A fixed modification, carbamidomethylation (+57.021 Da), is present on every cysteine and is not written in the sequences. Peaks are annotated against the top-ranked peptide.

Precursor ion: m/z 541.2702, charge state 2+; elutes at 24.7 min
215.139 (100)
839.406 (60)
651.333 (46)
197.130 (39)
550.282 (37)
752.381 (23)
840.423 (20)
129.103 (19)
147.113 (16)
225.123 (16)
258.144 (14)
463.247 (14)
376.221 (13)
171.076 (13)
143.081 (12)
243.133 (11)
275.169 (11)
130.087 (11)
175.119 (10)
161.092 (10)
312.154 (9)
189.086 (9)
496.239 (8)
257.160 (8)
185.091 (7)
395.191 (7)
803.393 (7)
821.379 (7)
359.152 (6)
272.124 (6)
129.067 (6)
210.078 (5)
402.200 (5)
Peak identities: 147.113 (y1) | 275.169 (y2) | 376.221 (y3) | 463.247 (y4) | 550.282 (y5) | 651.333 (y6) | 752.381 (y7) | 839.406 (y8) | 243.133 (b2) | 129.103 (y1-H2O) | 130.087 (y1-NH3) | 257.160 (y2-H2O) | 258.144 (y2-NH3) | 225.123 (b2-H2O) | 312.154 (b3-H2O) | 215.139 (a2) | 161.092 (internal-ST-CO) | 171.076 (internal-ST-H2O) | 189.086 (internal-ST)
Potential peptides:
- ELSTTSSTQK, probability 99%
Mods: none; Error: -3.7 ppm; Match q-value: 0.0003; Observed mass: 1080.526 Da; Order not shown by the fragments: E1-L2

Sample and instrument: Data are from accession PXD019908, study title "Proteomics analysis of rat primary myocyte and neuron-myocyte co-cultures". The biological material was derived from Rattus norvegicus. The sample: material: neonatal cardiomyocyte and sympathetic neuron co-culture cells; treatment: co-culture with sympathetic stellate neurons. Proteolysis was carried out with trypsin. The measurements were made on Q Exactive.